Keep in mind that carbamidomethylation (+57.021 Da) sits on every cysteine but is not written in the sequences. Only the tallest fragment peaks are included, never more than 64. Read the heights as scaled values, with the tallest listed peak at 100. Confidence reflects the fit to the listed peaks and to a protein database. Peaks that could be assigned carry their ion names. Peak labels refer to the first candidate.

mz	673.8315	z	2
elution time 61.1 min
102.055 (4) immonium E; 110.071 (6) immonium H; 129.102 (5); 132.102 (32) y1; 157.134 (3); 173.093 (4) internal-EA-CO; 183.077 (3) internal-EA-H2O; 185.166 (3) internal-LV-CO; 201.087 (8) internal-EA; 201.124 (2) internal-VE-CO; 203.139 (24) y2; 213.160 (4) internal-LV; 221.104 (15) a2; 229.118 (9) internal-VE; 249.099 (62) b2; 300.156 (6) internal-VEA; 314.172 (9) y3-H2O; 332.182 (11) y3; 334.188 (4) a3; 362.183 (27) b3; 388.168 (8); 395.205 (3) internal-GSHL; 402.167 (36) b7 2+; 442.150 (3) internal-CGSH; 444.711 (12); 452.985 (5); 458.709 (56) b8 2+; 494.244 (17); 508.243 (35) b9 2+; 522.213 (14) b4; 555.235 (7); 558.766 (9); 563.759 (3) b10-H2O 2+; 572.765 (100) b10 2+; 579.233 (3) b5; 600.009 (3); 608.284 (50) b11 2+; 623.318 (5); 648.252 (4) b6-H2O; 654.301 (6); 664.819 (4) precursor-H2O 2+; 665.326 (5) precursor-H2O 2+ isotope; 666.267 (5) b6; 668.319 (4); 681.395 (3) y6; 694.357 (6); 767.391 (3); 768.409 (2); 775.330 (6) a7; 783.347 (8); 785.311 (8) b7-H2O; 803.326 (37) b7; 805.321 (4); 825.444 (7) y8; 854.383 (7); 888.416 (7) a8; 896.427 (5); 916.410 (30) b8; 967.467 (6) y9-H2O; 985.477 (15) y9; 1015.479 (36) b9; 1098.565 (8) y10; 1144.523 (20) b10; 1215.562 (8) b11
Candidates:
1. (pyro)-QHLCGSHLVEAL: 99%
Chemical formula: C58H91N17O18S
Theoretical neutral mass: 1345.6449 Da
Mass error: +2.7 ppm
Matched intensity: 86%
Neutral mass: 1345.648 Da
Order taken from the database: Q1-H2

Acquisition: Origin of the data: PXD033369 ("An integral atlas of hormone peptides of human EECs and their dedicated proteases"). The sample under study is from Homo sapiens. Experimental condition: genotype: wild type. Digestion: none; peptides measured without protease treatment. The instrument was Orbitrap Exploris 480.